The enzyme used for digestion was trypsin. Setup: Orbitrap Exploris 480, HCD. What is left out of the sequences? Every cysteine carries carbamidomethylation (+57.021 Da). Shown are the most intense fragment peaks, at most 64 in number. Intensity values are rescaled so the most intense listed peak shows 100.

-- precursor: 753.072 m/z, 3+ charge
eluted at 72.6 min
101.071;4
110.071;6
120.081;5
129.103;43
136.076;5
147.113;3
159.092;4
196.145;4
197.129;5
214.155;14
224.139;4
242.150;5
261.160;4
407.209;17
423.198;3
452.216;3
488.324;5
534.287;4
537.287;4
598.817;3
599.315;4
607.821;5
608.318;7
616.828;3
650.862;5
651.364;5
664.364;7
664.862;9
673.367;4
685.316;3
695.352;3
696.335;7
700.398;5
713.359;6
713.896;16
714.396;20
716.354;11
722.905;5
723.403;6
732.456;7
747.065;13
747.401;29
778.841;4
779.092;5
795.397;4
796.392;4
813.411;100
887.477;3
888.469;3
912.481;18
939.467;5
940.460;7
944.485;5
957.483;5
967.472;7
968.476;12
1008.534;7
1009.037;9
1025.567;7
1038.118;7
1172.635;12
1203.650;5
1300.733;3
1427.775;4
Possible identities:
1. QIKNN[Deamidated]NPFKFLVPPQESQK, 0.65
2. QIKN[Deamidated]NNPFKFLVPPQESQK, 0.25
The doubt is over which residue is modified.
Precursor neutral mass: 2256.194 Da
Explained peaks (top candidate): 101.071 -> a1, 120.081 -> imm(F), 129.103 -> y1-H2O, 147.113 -> y1, 197.129 -> internal VP, 214.155 -> a2, 224.139 -> b2-H2O, 242.150 -> b2, 261.160 -> internal FL, 407.209 -> y7²⁺, 452.216 -> internal PPQE, 488.324 -> internal KFLV, 534.287 -> b9-H2O²⁺, 599.315 -> b5, 607.821 -> b10-H2O²⁺, 608.318 -> b10-NH3²⁺, 616.828 -> b10²⁺, 650.862 -> y11²⁺, 651.364 -> y11²⁺ iso1, 664.364 -> b11-H2O²⁺, 664.862 -> b11-H2O²⁺ iso1, 673.367 -> b11²⁺, 695.352 -> b6-H2O, 696.335 -> b6-NH3, 713.359 -> b6, 713.896 -> b12-H2O²⁺, 714.396 -> b12-NH3²⁺, 716.354 -> y6, 722.905 -> b12²⁺, 723.403 -> b12²⁺ iso1, 747.065 -> precursor-H2O³⁺, 747.401 -> precursor-NH3³⁺, 795.397 -> y7-H2O, 796.392 -> y7-NH3, 813.411 -> y7, 912.481 -> y8, 939.467 -> b8-H2O, 940.460 -> b8-NH3, 944.485 -> y16²⁺, 957.483 -> b8, 1008.534 -> y17²⁺, 1009.037 -> y17²⁺ iso1, 1025.567 -> y9, 1172.635 -> y10, 1300.733 -> y11, 1427.775 -> b12-NH3